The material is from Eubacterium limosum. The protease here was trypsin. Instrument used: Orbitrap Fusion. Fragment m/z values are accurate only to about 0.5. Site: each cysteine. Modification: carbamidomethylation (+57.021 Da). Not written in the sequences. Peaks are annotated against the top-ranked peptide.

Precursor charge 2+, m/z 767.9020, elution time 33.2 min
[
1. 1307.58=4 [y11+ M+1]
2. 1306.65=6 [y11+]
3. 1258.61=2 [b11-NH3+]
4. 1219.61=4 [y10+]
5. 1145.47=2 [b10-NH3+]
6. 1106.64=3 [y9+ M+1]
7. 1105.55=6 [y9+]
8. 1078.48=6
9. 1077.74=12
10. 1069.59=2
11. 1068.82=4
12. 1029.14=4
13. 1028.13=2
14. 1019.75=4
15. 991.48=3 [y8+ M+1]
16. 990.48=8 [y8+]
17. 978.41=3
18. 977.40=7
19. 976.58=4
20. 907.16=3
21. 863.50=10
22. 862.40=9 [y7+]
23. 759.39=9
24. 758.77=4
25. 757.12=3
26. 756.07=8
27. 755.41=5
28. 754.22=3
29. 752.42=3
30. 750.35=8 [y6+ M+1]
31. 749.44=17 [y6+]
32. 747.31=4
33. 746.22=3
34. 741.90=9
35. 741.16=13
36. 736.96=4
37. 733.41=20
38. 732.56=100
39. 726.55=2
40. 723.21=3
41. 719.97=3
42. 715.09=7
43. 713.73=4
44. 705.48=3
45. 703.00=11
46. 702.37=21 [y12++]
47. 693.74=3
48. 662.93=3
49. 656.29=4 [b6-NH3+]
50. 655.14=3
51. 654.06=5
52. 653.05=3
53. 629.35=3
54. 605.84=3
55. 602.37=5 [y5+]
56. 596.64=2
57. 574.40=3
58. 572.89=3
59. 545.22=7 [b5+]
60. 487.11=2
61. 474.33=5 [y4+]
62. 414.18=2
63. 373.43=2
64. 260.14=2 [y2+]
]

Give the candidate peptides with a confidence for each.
{"MPSNDQIFQTIIK": "secure, 99%"}

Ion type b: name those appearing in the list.
b5.